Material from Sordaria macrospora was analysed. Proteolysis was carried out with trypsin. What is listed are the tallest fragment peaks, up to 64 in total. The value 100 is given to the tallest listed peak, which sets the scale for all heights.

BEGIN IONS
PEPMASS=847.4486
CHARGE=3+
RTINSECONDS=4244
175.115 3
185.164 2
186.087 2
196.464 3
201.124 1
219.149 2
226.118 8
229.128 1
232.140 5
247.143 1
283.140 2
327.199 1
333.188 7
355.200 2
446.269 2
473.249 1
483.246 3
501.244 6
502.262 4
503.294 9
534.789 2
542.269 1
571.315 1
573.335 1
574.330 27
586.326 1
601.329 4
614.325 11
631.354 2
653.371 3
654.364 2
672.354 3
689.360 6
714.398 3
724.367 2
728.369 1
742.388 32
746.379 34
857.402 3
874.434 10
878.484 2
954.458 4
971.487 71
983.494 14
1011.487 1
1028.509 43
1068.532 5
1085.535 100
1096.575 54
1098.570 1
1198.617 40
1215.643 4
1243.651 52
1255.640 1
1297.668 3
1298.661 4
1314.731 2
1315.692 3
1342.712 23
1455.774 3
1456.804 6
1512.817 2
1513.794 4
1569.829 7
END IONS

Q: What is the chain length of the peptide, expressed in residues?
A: 25 residues long.

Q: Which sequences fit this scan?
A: TVYHIQPSGLFVIGGPQGDAGLTGR
Posterior probability: 99%

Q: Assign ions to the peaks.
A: 232.140 is y2 +GR, 333.188 is y3 +T, 446.269 is y4 +L, 503.294 is y5 +G, 574.330 is y6 +A, 689.360 is y7 +D, 746.379 is y8 +G, 874.434 is y9 +Q, 971.487 is y10 +P, 1028.509 is y11 +G, 1085.535 is y12 +G, 1198.617 is y13 +I, 1297.668 is y14 +V, 201.124 is b2 +TV, 501.244 is b4 +YH, 614.325 is b5 +I, 742.388 is b6 +Q, 983.494 is b9 +PSG, 1096.575 is b10 +L, 1243.651 is b11 +F, 1342.712 is b12 +V, 1512.817 is b14 +IG, 1569.829 is b15 +G, 728.369 is y8-H2O, 857.402 is y9-NH3, 954.458 is y10-NH3, 1011.487 is y11-NH3, 724.367 is b6-H2O, 483.246 is b9-H2O^2, 473.249 is a4, 1215.643 is a11, 186.087 is QG internal, 219.149 is FV-CO internal, 226.118 is QP internal, 247.143 is FV internal, 283.140 is GPQ internal, 355.200 is PSGL internal, 502.262 is PSGLF internal, 542.269 is YHIQ internal, 601.329 is PSGLFV internal, 1298.661 is y14 isotope

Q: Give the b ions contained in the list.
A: b2, b4, b5, b6, b9, b10, b11, b12, b14 and b15.

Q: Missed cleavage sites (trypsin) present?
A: Zero.

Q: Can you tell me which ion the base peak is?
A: Ion: y12. m/z: 1085.535. Corresponds to the last 12 residues (GGPQGDAGLTGR), charge 1+.

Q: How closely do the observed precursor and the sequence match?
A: m/z (calc) = 847.4467; error = +2.2 ppm.